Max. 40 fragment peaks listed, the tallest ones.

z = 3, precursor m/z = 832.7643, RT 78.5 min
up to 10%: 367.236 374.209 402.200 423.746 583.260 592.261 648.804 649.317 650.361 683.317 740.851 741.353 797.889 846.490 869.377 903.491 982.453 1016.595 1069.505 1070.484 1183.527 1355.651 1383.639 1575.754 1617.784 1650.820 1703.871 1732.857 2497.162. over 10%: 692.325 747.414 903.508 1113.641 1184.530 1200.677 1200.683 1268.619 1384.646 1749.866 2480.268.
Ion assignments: 1113.641 = y(10); 747.414 = y(6); 1749.866 = b(16); 903.508 = y(8); 1200.677 = y(11); 692.325 = b(12)(2+); 1016.595 = y(9); 1183.527 = b(10); 374.209 = y(6)(2+); 982.453 = b(8); 1355.651 = a(12); 1650.820 = b(15); 367.236 = int. PLGV; 1575.754 = b(14)-H2O; 1383.639 = b(12); 846.490 = y(7); 402.200 = int. SNIS; 583.260 = b(10)-H2O(2+); 869.377 = b(7); 648.804 = b(11)(2+); 592.261 = b(10)(2+); 650.361 = y(5); 1732.857 = b(16)-NH3; 683.317 = b(12)-H2O(2+); 423.746 = y(7)(2+); 740.851 = b(13)(2+)
Best hit: AKEDDFYLSNISPLGVPFNTLR - 99%
Mods: none
Elemental formula: C114H174N28O35
Mass error: +0.6 ppm
Matched intensity: 76%
Backbone bonds with an ion: 10 of 21
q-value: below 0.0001
Organism: Flavobacterium johnsoniae

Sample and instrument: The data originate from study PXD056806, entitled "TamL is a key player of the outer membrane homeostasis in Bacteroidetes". Sample: Flavobacterium johnsoniae. Sample details: medium: CYE medium. Proteins were proteolysed with trypsin. Instrument used: timsTOF Pro.